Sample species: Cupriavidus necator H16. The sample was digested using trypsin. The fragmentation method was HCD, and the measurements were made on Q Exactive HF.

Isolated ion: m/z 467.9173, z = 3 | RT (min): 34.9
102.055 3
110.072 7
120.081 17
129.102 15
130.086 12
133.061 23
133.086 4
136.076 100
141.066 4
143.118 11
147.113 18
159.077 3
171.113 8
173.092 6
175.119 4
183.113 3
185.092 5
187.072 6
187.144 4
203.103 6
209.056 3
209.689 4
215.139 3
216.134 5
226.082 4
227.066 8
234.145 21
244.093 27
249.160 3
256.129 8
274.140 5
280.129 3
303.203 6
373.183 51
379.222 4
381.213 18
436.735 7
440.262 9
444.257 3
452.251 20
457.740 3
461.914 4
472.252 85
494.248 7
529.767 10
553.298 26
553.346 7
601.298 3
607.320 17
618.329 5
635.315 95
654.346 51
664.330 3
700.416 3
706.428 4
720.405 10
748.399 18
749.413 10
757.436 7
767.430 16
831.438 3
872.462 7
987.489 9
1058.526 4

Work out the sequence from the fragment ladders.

Given a precursor m/z of 467.9173 and a charge of 3+, the neutral mass equals 1400.730 Da.

We read the y series from the C-terminus, starting from water plus a proton (19.018):
y1 147.113: +128.095 = K
y2 234.145: +87.032 = S
y3 381.213: +147.068 = F
y4 452.251: +71.038 = A
y5 553.298: +101.047 = T
y6 654.346: +101.048 = T
y7 767.430: +113.084 = L/I
Delta mass, final y ion to intact peptide (MH+): 634.31 = residues left unassigned

In the b series, reading runs from the N-terminus and begins at a proton (1.007):
b? 373.183: +372.176 = a gap consistent with W + W
b? 472.252: +99.069 = V
b? 635.315: +163.063 = Y
b? 748.399: +113.084 = L/I

From these steps alone: (372.176 Da)VYLTTAFSK. L stands for leucine or isoleucine, which have the same mass.

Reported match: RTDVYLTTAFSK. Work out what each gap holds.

RTD accounts for the 372.176 gap (calc. 372.176).
Calculated mass 1400.730 Da; observed 1400.730 Da.

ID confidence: confident, 99%
Peak identities: 120.08 (immonium F); 129.10 (y1-H2O); 130.09 (y1-NH3); 136.08 (immonium Y); 147.11 (y1); 173.09 (int. TA); 185.09 (int. TT-H2O); 187.14 (int. LT-CO); 203.10 (int. TT); 215.14 (int. LT); 216.13 (y2-H2O); 234.15 (y2); 256.13 (int. TTA-H2O); 274.14 (int. TTA); 373.18 (b3); 381.21 (y3); 444.26 (a4); 452.25 (y4); 461.91 (p-H2O^3+); 472.25 (b4); 553.30 (y5); 607.32 (a5); 635.32 (b5); 654.35 (y6); 720.41 (a6); 748.40 (b6); 749.41 (y7-H2O); 767.43 (y7); 831.44 (b7-H2O)